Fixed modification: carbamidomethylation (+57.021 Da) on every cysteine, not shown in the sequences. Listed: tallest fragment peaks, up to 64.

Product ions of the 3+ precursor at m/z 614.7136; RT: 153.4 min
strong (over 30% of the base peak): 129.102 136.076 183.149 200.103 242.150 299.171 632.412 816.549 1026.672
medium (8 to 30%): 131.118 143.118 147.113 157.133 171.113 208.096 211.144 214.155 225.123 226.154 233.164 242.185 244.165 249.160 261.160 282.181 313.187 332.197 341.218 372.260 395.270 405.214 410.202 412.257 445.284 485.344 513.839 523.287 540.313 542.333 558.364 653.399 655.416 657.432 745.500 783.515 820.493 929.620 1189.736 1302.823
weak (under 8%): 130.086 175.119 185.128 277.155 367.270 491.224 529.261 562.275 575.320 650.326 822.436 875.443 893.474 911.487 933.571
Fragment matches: y1+ (147.113); y2+ (244.165); y3+ (372.260); y4+ (485.344); y5+ (632.412); y6+ (745.500); y8+ (929.620); y9+ (1026.672); y9++ (513.839); y10+ (1189.736); y11+ (1302.823); b2+ (242.150); b3+ (341.218); b4+ (412.257); b5+ (540.313); b6+ (653.399); y1-H2O+ (129.102); y1-NH3+ (130.086); y2-H2O+ (226.154); b2-NH3+ (225.123); b5-NH3+ (523.287); a2+ (214.155); int(VA-CO) (143.118); int(IA-CO) (157.133); int(VA) (171.113); int(PI-CO) (183.149); int(IA) (185.128); int(AQ) (200.103); int(PI) (211.144); int(IF-CO) (233.164); int(IK) (242.185); int(LY-CO) (249.160); int(IF) (261.160); int(LY) (277.155); int(PIA) (282.181); int(QVA) (299.171); int(AQL) (313.187); int(AIF) (332.197); int(QLY) (405.214); int(IAIF) (445.284); int(PIAIF) (542.333); int(PIAIFI) (655.416); imm(Y) (136.076)
Top hit: LQVAQLYPIAIFIKPK, high
Modifications: none | Chemical formula: C91H148N20O20 | Theoretical neutral mass: 1841.1179 Da | Precursor error: +0.6 ppm | Source protein: Disks large homolog 2 (Dlg2, Q91XM9) | Residues: 766-781 | Taxon: Mus musculus

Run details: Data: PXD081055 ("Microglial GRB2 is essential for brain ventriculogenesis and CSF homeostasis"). Taxon: Mus musculus. The sample: material: whole brain; genotype: microglia-specific Grb2 knockout (Cx3cr1-Cre Grb2 fl/fl); health: hydrocephalus. The proteins were cleaved with trypsin. Which instrument and fragmentation? Q Exactive Plus and HCD.